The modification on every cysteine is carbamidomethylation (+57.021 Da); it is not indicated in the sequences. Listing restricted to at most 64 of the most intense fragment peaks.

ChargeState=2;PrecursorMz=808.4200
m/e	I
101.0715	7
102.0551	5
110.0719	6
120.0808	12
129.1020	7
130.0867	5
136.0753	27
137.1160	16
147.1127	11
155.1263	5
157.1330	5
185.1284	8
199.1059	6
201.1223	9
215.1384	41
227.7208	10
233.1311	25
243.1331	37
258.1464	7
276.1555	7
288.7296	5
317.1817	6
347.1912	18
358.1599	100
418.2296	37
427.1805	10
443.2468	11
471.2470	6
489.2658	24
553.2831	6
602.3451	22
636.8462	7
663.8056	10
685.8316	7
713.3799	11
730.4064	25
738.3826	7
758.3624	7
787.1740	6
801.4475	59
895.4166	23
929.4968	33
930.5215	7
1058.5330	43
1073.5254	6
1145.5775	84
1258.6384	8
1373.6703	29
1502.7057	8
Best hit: IEDLSQ[Deamidated]QAQLAAAEK (90%)
Monoisotopic mass: 1614.8101 Da; Precursor mass error: +9.5 ppm; Share of listed intensity explained: 75%; Backbone bonds with an ion: 14 of 14; Precursor neutral mass: 1614.825 Da
Labelled peaks: imm. Q = 101.0715, imm. E = 102.0551, y1-H2O = 129.1020, y1-NH3 = 130.0867, y1 = 147.1127, int. LA-CO = 157.1330, int. LA = 185.1284, int. LS = 201.1223, a2 = 215.1384, b2 = 243.1331, y2-H2O = 258.1464, y2 = 276.1555, y3 = 347.1912, b3 = 358.1599, y4 = 418.2296, a4 = 443.2468, b4 = 471.2470, y5 = 489.2658, y6 = 602.3451, y7-NH3 = 713.3799, y7 = 730.4064, y8 = 801.4475, y9 = 929.4968, y10 = 1058.5330, y11 = 1145.5775, y13 = 1373.6703, y14 = 1502.7057

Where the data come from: Sample from Homo sapiens. Proteins were proteolysed with trypsin. Fragment ions were generated by HCD.